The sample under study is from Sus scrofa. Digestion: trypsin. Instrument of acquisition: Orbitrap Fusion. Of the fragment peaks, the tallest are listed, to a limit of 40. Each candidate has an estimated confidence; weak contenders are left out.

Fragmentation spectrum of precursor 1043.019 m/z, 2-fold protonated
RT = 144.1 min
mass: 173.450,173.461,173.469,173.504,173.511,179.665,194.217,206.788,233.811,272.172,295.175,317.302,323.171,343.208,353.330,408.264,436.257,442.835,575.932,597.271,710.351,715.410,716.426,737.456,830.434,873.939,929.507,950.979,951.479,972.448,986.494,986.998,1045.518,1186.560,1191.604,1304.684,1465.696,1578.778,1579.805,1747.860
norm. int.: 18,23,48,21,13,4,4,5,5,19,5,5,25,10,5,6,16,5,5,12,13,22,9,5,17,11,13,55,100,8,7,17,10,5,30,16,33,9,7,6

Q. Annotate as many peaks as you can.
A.
- 272.172: y2 +PR
- 343.208: y3 +A
- 715.410: y7
- 830.434: y8 +D
- 929.507: y9 +V
- 1191.604: y11 +FD
- 1304.684: y12 +L
- 1465.696: y13 +C[+58.0055]
- 1578.778: y14 +L
- 873.939: y16^2 +PA
- 950.979: y18^2 +PG
- 986.494: y19^2 +A
- 323.171: int. APGP
- 436.257: int. PGPAL
- 597.271: int. PGPALC[+58.0055]
- 951.479: y18^2 iso1

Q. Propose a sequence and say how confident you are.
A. [+42.0106]-AAPGPALC[+58.0055]LFDVDGTLTAPR, 99%

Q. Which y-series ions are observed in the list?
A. y2, y3, y7, y8, y9, y11, y12, y13, y14, y16, y18 and y19.

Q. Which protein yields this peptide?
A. Phosphomannomutase (A0A8D1VLC0), residues 2 to 21 (other genes whose proteins hold it: 4).

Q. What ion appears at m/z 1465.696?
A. The peak at m/z 1465.696 comes from y13, that is, the last 13 residues (CLFDVDGTLTAPR), charge 1+.

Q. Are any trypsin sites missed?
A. It has none.